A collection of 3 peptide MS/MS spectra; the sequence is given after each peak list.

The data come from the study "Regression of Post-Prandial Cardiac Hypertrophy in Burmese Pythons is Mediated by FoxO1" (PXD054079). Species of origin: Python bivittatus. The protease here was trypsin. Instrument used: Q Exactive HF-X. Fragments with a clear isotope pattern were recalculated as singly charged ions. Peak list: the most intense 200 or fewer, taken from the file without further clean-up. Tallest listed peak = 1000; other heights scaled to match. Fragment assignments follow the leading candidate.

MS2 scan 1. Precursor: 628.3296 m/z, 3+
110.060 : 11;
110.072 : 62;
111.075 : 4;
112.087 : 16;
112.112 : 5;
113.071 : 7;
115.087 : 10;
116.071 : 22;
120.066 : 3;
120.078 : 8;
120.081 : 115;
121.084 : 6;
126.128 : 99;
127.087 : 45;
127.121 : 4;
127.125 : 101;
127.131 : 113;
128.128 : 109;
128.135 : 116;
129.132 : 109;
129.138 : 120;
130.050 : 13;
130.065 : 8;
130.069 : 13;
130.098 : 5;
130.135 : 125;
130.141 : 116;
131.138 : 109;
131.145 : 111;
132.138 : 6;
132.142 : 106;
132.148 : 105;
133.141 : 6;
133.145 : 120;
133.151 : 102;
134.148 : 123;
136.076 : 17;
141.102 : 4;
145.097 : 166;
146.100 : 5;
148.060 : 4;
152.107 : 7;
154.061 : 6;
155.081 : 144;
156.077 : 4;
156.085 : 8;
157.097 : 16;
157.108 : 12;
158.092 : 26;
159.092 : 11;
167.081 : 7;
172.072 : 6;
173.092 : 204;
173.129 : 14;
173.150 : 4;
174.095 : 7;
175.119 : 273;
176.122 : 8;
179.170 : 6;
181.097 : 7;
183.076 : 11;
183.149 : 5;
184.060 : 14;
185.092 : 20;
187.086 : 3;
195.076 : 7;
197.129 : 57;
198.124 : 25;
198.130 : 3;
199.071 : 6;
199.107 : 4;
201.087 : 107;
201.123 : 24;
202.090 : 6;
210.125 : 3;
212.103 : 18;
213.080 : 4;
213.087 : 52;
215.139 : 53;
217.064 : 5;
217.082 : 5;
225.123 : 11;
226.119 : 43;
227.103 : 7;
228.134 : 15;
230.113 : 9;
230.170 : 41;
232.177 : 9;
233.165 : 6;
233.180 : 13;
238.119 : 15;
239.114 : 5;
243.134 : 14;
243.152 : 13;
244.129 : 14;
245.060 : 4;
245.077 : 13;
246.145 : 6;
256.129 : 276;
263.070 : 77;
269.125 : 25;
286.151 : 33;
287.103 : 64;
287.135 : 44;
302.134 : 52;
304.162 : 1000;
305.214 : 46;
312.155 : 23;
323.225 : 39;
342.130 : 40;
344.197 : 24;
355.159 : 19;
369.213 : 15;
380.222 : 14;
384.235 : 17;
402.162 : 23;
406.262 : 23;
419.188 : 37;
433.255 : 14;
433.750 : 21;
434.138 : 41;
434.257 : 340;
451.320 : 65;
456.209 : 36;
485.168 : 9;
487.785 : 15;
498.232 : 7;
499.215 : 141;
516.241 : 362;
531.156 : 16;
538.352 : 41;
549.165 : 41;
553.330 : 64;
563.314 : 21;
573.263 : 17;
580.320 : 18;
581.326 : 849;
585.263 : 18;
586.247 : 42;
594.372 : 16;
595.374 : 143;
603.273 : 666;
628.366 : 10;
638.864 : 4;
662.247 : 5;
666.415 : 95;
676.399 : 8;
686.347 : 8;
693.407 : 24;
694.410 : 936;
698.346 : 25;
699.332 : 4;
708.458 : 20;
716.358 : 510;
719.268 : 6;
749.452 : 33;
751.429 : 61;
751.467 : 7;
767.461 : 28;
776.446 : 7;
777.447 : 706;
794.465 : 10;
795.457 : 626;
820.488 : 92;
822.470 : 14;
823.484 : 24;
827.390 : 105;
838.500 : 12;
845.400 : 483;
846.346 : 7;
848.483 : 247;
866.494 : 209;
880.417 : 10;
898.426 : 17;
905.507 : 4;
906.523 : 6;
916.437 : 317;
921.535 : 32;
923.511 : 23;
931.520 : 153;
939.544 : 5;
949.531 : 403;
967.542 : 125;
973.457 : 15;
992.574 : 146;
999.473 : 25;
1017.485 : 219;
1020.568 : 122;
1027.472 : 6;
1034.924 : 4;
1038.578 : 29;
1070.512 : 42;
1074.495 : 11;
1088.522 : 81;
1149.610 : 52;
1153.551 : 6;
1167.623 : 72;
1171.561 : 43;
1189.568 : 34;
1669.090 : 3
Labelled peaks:
ion	m/z
y1	175.119
y2	304.162
y3	419.188
y4	516.241
y5	603.273
y6	716.358
y7	845.400
y8	916.437
y9	1017.485
y10	1088.522
y11	1189.568
b1	434.257
b2	581.326
b3	694.410
b4	795.457
b5	866.494
b6	967.542
b7	1038.578
b8	1167.623
y1-H2O	157.108
y1-NH3	158.092
y2-H2O	286.151
y2-NH3	287.135
y3-NH3	402.162
y4-H2O	498.232
y4-NH3	499.215
y5-H2O	585.263
y5-NH3	586.247
y6-H2O	698.346
y6-NH3	699.332
y7-H2O	827.390
y8-H2O	898.426
y9-H2O	999.473
y10-H2O	1070.512
y11-H2O	1171.561
b2-H2O	563.314
b3-H2O	676.399
b4-H2O	777.447
b5-H2O	848.483
b6-H2O	949.531
b7-H2O	1020.568
b8-H2O	1149.610
a1	406.262
a2	553.330
a3	666.415
a4	767.461
a5	838.500
a6	939.544
internal TA-CO	145.097
internal TA-H2O	155.081
internal SP-CO	157.097
internal SP-H2O	167.081
internal TA	173.092
internal LS-CO	173.129
internal AE-H2O	183.076
internal SP	185.092
internal LT-H2O	197.129
internal AE	201.087
internal LS	201.123
internal PD	213.087
internal LT	215.139
internal DE-CO	217.082
internal EL-H2O	225.123
internal ATA-H2O	226.119
internal EL	243.134
internal ATA	244.129
internal DE	245.077
internal TAE	302.134
internal PDE	342.130
immonium R-NH3	112.087
immonium F	120.081
intact tag	305.214
tag reporter	126.128
tag reporter	127.121
tag reporter	127.125
tag reporter	127.131
tag reporter	128.128
tag reporter	128.135
tag reporter	129.132
tag reporter	129.138
tag reporter	130.135
tag reporter	130.141
tag reporter	131.138
tag reporter	131.145
tag reporter	132.138
tag reporter	132.142
tag reporter	132.148
tag reporter	133.141
tag reporter	133.145
tag reporter	133.151
tag reporter	134.148
immonium F M+1	121.084
internal TA-CO M+1	146.100
internal TA-H2O M+1	156.085
internal TA M+1	174.095
y1 M+1	176.122
internal LT-H2O M+1	198.130
internal AE M+1	202.090
Candidates, best first:
1) [TMTpro]-EFLTATAELSPDER (confident, 99%)
Precursor error: +1.3 ppm | Bond coverage: 13 of 13

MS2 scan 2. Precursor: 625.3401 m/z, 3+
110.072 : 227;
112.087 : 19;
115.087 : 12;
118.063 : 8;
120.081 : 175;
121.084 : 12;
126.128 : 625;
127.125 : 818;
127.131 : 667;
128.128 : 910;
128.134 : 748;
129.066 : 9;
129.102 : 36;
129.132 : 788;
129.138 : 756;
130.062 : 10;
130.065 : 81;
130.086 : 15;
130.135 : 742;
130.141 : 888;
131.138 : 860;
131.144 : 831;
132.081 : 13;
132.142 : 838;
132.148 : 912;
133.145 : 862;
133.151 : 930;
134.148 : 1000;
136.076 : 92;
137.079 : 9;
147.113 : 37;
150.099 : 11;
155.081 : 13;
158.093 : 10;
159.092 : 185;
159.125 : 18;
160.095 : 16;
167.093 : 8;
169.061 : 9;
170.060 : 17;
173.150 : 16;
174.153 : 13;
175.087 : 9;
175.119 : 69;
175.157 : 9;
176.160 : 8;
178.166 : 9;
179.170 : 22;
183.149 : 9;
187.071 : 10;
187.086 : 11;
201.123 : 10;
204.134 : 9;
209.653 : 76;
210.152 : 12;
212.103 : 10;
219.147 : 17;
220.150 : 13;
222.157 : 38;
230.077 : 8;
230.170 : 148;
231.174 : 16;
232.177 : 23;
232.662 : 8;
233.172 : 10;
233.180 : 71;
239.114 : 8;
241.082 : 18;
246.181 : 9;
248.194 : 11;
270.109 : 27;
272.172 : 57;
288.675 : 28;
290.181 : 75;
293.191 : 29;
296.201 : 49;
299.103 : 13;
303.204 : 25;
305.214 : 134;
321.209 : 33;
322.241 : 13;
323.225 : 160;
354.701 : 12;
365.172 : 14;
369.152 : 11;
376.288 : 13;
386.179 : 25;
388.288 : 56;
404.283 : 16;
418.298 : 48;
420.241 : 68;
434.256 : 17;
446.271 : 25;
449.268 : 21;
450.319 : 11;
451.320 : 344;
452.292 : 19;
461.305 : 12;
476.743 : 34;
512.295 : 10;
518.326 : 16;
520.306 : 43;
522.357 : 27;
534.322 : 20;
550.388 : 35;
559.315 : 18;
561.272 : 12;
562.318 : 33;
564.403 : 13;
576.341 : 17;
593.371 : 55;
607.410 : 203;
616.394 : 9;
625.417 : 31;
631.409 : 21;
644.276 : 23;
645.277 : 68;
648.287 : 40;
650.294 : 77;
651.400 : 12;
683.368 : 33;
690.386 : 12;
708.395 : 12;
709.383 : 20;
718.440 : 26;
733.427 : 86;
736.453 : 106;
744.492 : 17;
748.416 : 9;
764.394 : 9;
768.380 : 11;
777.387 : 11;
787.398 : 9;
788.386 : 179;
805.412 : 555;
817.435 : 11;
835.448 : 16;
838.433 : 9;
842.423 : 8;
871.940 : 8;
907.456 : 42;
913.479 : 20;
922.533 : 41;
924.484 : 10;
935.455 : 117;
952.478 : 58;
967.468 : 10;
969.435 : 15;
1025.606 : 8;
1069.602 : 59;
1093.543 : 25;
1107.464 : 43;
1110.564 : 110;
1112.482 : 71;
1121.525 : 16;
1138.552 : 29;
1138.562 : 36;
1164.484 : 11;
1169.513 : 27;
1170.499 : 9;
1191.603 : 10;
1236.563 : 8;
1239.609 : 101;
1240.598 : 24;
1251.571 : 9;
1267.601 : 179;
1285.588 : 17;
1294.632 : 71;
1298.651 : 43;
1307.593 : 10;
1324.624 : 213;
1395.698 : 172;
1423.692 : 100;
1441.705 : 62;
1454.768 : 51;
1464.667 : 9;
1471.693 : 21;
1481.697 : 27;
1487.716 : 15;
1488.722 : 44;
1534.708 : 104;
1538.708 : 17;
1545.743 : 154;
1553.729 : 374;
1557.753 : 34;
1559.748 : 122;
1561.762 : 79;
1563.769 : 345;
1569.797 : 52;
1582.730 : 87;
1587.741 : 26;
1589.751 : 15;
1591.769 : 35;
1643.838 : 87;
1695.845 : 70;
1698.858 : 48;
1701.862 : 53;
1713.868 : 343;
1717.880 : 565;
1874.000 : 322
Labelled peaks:
ion	m/z
y1	451.320
y2	550.388
y3	607.410
y4	736.453
y5	922.533
y6	1069.602
y9	1454.768
b1	420.241
b2	576.341
b2(2+)	288.675
b3	690.386
b4	805.412
b5	952.478
b5(2+)	476.743
b6	1138.562
b7	1267.601
b8	1324.624
b9	1423.692
y4-H2O	718.440
b2-NH3	559.315
b4-H2O	787.398
b4-NH3	788.386
b5-NH3	935.455
b6-NH3	1121.525
b6-NH3(2+)	561.272
b8-NH3	1307.593
a5	924.484
a6	1110.564
a7	1239.609
a9	1395.698
prec	1874.000
internal RND	386.179
immonium R-NH3	112.087
immonium F	120.081
immonium W	159.092
intact tag	305.214
tag reporter	126.128
tag reporter	127.125
tag reporter	127.131
tag reporter	128.128
tag reporter	128.134
tag reporter	129.132
tag reporter	129.138
tag reporter	130.135
tag reporter	130.141
tag reporter	131.138
tag reporter	131.144
tag reporter	132.142
tag reporter	132.148
tag reporter	133.145
tag reporter	133.151
tag reporter	134.148
immonium F M+1	121.084
immonium W M+1	160.095
Candidates, best first:
1) [TMTpro]-DRNDFWEGVK[TMTpro] (confident, 99%)
Precursor error: +0.3 ppm | Bond coverage: 9 of 9

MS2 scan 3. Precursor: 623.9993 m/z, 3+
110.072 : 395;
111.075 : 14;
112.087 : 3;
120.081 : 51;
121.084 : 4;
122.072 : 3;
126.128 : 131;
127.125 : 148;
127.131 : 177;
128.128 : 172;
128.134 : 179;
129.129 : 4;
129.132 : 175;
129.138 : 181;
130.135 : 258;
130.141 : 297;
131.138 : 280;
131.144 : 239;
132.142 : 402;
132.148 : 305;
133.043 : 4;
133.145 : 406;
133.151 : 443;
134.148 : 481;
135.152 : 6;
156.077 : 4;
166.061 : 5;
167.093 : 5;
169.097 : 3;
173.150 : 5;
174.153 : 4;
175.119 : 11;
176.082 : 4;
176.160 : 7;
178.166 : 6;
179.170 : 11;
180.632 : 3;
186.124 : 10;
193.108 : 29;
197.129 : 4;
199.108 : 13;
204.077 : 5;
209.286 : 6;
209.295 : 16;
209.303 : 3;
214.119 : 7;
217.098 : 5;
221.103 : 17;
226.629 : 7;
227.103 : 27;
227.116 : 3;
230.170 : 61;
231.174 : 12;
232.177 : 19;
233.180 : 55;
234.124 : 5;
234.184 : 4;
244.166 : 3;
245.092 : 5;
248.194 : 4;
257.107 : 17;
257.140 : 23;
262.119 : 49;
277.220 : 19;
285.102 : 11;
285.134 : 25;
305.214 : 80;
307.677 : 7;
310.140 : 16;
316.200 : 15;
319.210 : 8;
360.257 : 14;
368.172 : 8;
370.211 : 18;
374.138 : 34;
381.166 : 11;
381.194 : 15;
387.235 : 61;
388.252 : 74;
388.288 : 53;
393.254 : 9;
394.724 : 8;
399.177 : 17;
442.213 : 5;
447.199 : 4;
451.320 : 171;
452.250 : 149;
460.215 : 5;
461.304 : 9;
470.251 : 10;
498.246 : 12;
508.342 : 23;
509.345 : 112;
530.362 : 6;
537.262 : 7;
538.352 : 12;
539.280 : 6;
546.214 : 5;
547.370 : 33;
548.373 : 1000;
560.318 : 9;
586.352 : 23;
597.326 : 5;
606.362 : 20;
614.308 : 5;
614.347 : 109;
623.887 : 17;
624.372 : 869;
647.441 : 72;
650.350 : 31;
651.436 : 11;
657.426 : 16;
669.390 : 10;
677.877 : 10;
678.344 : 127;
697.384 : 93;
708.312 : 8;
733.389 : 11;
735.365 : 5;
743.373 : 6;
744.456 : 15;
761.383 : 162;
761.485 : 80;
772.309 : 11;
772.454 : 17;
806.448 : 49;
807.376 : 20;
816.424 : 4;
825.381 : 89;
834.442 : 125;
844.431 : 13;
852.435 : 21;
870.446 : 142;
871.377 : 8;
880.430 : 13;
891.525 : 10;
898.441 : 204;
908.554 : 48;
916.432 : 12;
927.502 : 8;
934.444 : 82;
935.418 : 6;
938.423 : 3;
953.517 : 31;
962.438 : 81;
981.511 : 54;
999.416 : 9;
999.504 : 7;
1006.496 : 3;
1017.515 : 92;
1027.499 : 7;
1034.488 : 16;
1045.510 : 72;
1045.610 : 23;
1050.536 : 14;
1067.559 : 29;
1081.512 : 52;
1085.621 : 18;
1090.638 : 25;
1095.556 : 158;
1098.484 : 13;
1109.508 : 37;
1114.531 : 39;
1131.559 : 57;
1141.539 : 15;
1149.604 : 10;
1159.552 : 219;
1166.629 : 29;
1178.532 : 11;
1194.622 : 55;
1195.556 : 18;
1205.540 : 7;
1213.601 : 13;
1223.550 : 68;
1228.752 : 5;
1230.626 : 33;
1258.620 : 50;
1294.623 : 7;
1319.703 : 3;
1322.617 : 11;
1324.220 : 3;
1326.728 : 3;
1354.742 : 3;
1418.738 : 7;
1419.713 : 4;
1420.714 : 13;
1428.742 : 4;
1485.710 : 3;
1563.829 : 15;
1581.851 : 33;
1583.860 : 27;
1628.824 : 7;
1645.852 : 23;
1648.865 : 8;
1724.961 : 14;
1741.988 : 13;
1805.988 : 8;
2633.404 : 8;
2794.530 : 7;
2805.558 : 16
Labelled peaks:
ion	m/z
y1	451.320
y2	548.373
y3	647.441
y4	761.485
y5	908.554
y6	1045.610
y9	1418.738
b1	452.250
b3	678.344
b4	825.381
b5	962.438
b6	1109.508
b7	1223.550
b8	1322.617
y2-H2O	530.362
y4-NH3	744.456
y5-NH3	891.525
y9-CH4SO	1354.742
b3-CH4SO	614.347
b4-CH4SO	761.383
b4-H2O	807.376
b5-CH4SO	898.441
b6-CH4SO	1045.510
b7-CH4SO	1159.552
b7-H2O	1205.540
b8-CH4SO	1258.620
a3	650.350
a5	934.444
a6	1081.512
a7	1195.556
a8	1294.623
internal NV-CO	186.124
internal VP	197.129
internal PE-CO	199.108
internal NV	214.119
internal PE	227.103
internal FN-CO	234.124
internal M[Oxidation]H-CO	257.107
internal HF-CO	257.140
internal FN	262.119
internal M[Oxidation]H	285.102
internal HF	285.134
internal PEM[Oxidation]	374.138
internal HFN	399.177
internal HFNV	498.246
internal M[Oxidation]HFN	546.214
internal PEM[Oxidation]HFN	772.309
immonium H	110.072
immonium F	120.081
intact tag	305.214
tag reporter	126.128
tag reporter	127.125
tag reporter	127.131
tag reporter	128.128
tag reporter	128.134
tag reporter	129.129
tag reporter	129.132
tag reporter	129.138
tag reporter	130.135
tag reporter	130.141
tag reporter	131.138
tag reporter	131.144
tag reporter	132.142
tag reporter	132.148
tag reporter	133.145
tag reporter	133.151
tag reporter	134.148
tag reporter	135.152
immonium H M+1	111.075
immonium F M+1	121.084
Candidates, best first:
1) [TMTpro]-M[Oxidation]PEM[Oxidation]HFNVPK[TMTpro] (confident, 99%)
Precursor error: -0.7 ppm | Bond coverage: 8 of 9